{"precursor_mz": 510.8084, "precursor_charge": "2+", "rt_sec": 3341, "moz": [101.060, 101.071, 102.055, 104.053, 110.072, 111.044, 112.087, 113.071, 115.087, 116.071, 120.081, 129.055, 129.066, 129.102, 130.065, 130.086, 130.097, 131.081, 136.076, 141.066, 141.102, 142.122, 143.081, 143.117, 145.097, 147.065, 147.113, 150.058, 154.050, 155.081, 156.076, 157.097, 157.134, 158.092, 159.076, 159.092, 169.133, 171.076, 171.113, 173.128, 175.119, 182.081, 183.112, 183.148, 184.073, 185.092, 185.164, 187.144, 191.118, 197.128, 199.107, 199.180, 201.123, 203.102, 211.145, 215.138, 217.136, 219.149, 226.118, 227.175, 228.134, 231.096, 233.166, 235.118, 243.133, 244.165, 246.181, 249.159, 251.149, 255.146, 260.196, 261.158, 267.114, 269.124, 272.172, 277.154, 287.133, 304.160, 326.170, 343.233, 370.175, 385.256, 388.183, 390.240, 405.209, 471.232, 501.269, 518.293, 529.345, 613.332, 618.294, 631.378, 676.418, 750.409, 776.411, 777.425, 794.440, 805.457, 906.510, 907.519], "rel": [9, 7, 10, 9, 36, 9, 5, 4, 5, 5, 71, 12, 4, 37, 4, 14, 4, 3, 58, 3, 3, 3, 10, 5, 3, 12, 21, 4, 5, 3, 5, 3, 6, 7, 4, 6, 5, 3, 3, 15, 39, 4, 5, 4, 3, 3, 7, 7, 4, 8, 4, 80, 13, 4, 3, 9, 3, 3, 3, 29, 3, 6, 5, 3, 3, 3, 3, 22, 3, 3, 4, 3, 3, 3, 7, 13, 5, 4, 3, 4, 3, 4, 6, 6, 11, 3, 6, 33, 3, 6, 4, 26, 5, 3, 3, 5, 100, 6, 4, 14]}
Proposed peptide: IIYILTER, near certain, 99%
Mods: none; Mass error: +0.7 ppm; Bonds covered: 7 of 7; Protein: Symplekin (Sym, Q8MSU4); Neutral mass: 1019.602 Da
Matched peaks: imm E 102.055, imm R-17 112.087, imm Y 136.076, y1-17 158.092, y1 175.119, internal-LT-28 187.144, internal-LT-18 197.128, a2 199.180, internal-TE-28 203.102, internal-LT 215.138, b2 227.175, internal-TE 231.096, internal-IY-28 249.159, internal-IY 277.154, y2-17 287.133, y2 304.160, y3-17 388.183, b3 390.240, y3 405.209, y4-17 501.269, y4 518.293, y5 631.378, y6 794.440, y7 907.519

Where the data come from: Derived from Drosophila melanogaster. Proteins were cut into peptides with trypsin. Fragmentation by HCD; spectra measured on Q Exactive.